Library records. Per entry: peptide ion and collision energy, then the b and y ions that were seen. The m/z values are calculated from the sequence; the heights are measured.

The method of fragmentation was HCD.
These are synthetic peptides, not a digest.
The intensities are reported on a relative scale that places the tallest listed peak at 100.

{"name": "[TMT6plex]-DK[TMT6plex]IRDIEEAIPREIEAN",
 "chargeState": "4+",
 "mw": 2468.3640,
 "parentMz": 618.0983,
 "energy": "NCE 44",
 "ions": [[133.061, 100, "y1"], [204.098, 14, "y2"], [324.552, 7, "b4+++"], [345.197, 25, "b1"], [351.731, 10, "b2++"], [362.894, 45, "b5+++"], [400.589, 3, "b6+++"], [408.273, 9, "b3++"], [443.603, 22, "b7+++"], [486.324, 7, "b4++"], [486.617, 40, "b8+++"], [510.296, 31, "b9+++"], [543.837, 34, "b5++"], [547.991, 6, "b10+++"], [600.379, 4, "b6++"], [632.375, 20, "b12+++"], [664.901, 26, "b7++"], [675.390, 8, "b13+++"], [713.084, 10, "b14+++"], [729.422, 78, "b8++"], [756.098, 7, "b15+++"], [764.940, 65, "b9++"], [821.482, 20, "b10++"], [828.421, 22, "y7"], [1457.836, 2, "b8"]]}

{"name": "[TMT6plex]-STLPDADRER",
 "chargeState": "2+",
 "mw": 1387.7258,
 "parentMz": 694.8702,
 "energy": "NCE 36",
 "ions": [[175.119, 53, "y1"], [304.162, 25, "y2"], [317.202, 19, "b1"], [418.250, 47, "b2"], [460.263, 58, "y3"], [531.334, 72, "b3"], [543.293, 23, "b8++"], [607.814, 74, "b9++"], [646.327, 43, "y5"], [743.414, 100, "b5"], [858.406, 13, "y7"], [929.478, 62, "b7"], [1085.579, 5, "b8"], [1214.621, 39, "b9"]]}

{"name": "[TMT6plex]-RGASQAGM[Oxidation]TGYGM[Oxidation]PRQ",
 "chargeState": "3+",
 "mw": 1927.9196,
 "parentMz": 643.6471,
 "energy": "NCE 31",
 "ions": [[365.214, 57, "b5++"], [400.230, 71, "y3"], [400.732, 57, "b6++"], [429.243, 100, "b7++"], [502.761, 100, "b8++"], [553.285, 43, "b9++"], [581.795, 43, "b10++"], [604.287, 57, "y5"], [663.327, 14, "b11++"], [691.838, 14, "b12++"], [765.356, 14, "b13++"], [767.350, 14, "y6"], [824.372, 43, "y7"], [857.479, 14, "b7"], [925.420, 14, "y8"]]}

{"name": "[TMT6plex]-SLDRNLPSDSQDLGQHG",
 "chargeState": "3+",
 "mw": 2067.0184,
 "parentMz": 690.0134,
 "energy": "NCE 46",
 "ions": [[213.098, 100, "y2"], [317.202, 15, "b1"], [351.211, 18, "b4++"], [398.178, 6, "y4"], [408.232, 18, "b5++"], [430.286, 10, "b2"], [464.774, 12, "b6++"], [511.262, 3, "y5"], [513.301, 6, "b7++"], [545.313, 35, "b3"], [556.817, 5, "b8++"], [614.330, 59, "b9++"], [657.846, 9, "b10++"], [701.414, 3, "b4"], [721.875, 10, "b11++"], [779.389, 48, "b12++"], [815.457, 5, "b5"], [928.541, 4, "b6"], [1227.653, 4, "b9"], [1557.771, 3, "b12"]]}

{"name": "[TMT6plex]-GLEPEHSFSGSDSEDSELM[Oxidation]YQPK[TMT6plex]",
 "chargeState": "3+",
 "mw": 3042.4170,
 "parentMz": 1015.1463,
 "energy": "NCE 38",
 "ions": [[287.192, 3, "b1"], [376.276, 23, "y1"], [400.276, 6, "b2"], [446.740, 17, "b6++"], [473.328, 100, "y2"], [490.256, 16, "b7++"], [529.318, 29, "b3"], [563.790, 2, "b8++"], [601.387, 7, "y3"], [607.306, 5, "b9++"], [626.371, 3, "b4"], [635.817, 2, "b10++"], [679.333, 3, "b11++"], [736.846, 9, "b12++"], [755.414, 28, "b5"], [764.450, 10, "y4"], [780.362, 4, "b13++"], [892.473, 10, "b6"], [902.397, 13, "b15++"], [911.486, 3, "y5"], [945.913, 6, "b16++"], [979.505, 5, "b7"], [1010.435, 9, "b17++"], [1024.570, 2, "y6"], [1066.977, 2, "b18++"], [1126.573, 2, "b8"], [1213.605, 2, "b9"]]}

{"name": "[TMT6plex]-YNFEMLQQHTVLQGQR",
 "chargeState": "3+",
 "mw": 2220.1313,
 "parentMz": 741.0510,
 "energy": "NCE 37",
 "ions": [[175.119, 26, "y1"], [303.178, 2, "y2"], [360.199, 12, "y3"], [393.234, 9, "b1"], [469.762, 9, "y8++"], [488.258, 16, "y4"], [507.276, 23, "b2"], [601.342, 33, "y5"], [654.345, 26, "b3"], [700.410, 40, "y6"], [710.848, 9, "b9++"], [761.372, 5, "b10++"], [783.387, 100, "b4"], [784.404, 40, "y13++"], [801.458, 77, "y7"], [914.428, 88, "b5"], [931.477, 7, "b13++"], [938.517, 40, "y8"], [1027.512, 33, "b6"], [1066.575, 19, "y9"], [1155.571, 23, "b7"], [1194.634, 14, "y10"], [1283.629, 9, "b8"], [1307.718, 5, "y11"]]}